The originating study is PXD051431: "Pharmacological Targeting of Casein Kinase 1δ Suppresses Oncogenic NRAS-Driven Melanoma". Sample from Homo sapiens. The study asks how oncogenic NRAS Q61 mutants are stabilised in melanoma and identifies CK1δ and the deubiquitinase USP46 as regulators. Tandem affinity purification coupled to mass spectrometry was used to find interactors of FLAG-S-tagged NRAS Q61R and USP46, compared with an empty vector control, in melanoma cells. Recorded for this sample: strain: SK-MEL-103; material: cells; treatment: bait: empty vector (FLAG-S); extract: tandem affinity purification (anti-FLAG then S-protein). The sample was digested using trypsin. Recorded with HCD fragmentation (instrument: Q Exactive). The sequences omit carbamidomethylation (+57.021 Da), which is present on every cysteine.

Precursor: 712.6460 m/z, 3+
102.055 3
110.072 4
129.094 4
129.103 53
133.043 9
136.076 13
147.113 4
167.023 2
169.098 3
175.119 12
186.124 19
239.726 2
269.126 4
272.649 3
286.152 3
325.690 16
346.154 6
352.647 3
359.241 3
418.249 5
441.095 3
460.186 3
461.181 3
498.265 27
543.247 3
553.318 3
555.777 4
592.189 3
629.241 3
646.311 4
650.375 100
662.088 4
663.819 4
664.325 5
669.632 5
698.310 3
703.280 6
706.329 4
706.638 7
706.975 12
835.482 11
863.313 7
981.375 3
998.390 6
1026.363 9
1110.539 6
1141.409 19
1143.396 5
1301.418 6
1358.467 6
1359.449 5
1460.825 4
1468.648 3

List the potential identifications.
1. EREQCCYN[+0.9840]CGKPGHLAR (near certain, 99%)

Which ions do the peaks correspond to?
mz,ion
175.119,y1
359.241,y3
553.318,y5
650.375,y6
325.690,y6++
835.482,y8
418.249,y8++
498.265,y9++
1110.539,y10
555.777,y10++
669.632,y16+++
286.152,b2
543.247,b4
703.280,b5
863.313,b6
1026.363,b7
1141.409,b8
1301.418,b9
1358.467,b10
269.126,b2-NH3
102.055,a1
706.638,precursor-H2O+++
706.975,precursor-NH3+++
186.124,internal GK
346.154,internal CGK
461.181,internal N[+0.9840]CGK
110.072,Imm-H
133.043,Imm-C(cam)
136.076,Imm-Y